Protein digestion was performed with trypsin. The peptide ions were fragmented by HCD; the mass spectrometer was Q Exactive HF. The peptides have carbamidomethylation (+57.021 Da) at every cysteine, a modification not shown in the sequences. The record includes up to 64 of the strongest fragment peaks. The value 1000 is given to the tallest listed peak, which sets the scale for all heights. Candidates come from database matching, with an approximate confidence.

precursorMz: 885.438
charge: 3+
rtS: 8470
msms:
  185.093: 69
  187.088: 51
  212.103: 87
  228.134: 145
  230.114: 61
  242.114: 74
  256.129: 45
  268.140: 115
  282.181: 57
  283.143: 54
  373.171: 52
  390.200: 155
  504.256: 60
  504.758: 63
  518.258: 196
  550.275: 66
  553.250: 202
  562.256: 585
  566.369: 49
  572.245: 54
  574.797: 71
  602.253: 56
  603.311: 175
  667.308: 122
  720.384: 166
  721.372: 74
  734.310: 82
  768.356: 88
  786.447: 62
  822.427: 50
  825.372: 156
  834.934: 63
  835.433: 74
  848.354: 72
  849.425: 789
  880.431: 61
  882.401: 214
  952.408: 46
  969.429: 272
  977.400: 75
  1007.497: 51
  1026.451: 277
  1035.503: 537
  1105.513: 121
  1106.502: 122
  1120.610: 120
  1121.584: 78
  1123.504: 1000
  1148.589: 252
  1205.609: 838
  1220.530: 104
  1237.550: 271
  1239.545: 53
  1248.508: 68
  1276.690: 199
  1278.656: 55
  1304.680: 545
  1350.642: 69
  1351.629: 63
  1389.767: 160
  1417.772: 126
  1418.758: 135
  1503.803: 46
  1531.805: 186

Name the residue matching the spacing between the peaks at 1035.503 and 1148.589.
The interval measures 113.086 and matches leucine or isoleucine (L/I), residue mass 113.084.

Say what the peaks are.
y3 at 390.200, y5 at 667.308, y6 at 768.356, y7 at 825.372, y8 at 882.401, y9 at 969.429, y10 at 1026.451, y11 at 1123.504, y11^2+ at 562.256, y12 at 1237.550, y13 at 1350.642, b2 at 268.140, b5 at 550.275, b7 at 720.384, b8 at 849.425, b9 at 1035.503, b9^2+ at 518.258, b10 at 1148.589, b10^2+ at 574.797, b11 at 1205.609, b11^2+ at 603.311, b12 at 1304.680, b13 at 1417.772, b14 at 1531.805, y3-NH3 at 373.171, y3-NH3^2+ at 187.088, y9-NH3 at 952.408, y11-H2O^2+ at 553.250, y12-NH3 at 1220.530, b16-NH3^2+ at 834.934, a12 at 1276.690, a13 at 1389.767, a14 at 1503.803, int(NP) at 212.103, int(IN) at 228.134, int(PGS) at 242.114, int(PGQ) at 283.143, b16-NH3^2+ iso1 at 835.433

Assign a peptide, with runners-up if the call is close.
(-17.03)-QRPGQGLEWIGVINPGSGGTNYNEK
Probability correct: 0.99

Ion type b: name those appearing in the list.
b2, b5, b7, b8, b9, b10, b11, b12, b13 and b14.

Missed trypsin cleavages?
None.

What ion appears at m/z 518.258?
m/z 518.258 is identified as b9^2+, representing the first 9 residues (QRPGQGLEW), charge 2+.

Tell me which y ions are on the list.
y3, y5, y6, y7, y8, y9, y10, y11, y12 and y13.